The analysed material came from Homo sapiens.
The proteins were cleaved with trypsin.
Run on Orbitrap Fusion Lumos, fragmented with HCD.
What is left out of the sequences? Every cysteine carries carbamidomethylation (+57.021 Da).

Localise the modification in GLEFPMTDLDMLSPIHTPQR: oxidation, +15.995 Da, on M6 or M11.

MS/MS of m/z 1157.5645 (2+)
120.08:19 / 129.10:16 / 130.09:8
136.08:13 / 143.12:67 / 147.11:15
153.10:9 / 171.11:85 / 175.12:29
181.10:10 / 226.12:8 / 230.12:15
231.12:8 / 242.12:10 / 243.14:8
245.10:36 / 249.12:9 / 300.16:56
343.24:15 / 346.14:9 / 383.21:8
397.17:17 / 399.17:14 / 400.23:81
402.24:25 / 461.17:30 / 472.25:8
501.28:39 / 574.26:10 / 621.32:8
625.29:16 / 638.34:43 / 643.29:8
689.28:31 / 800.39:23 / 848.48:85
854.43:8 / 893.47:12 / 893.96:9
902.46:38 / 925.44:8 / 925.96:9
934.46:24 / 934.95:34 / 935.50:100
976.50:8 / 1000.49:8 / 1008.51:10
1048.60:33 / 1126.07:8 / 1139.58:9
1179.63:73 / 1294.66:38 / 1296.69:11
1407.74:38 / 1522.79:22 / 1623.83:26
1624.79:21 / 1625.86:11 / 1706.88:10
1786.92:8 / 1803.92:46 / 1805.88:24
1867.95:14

Ion evidence (y10 at 1179.63, y11 at 1294.66 and y12 at 1407.74) fits M6, not M11. Modification site M6, peptide GLEFPM(ox)TDLDMLSPIHTPQR.

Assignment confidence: firm
Marked peaks:
120.08,imm(F)
143.12,a2
153.10,b2-H2O
171.11,b2
175.12,y1
226.12,int. PQ
243.14,int. LE
245.10,int. PM(ox)
300.16,b3
346.14,int. PM(ox)T
383.21,y3-NH3
400.23,y3
461.17,int. PM(ox)TD
501.28,y4
574.26,int. PM(ox)TDL
638.34,y5
689.28,int. PM(ox)TDLD
848.48,y7
902.46,y16-CH4SO^2+
925.44,y16-H2O^2+
934.46,y16^2+
934.95,y16^2+ isotope
935.50,y8
1048.60,y9
1179.63,y10
1294.66,y11
1407.74,y12
1623.83,y14
1803.92,y16-CH4SO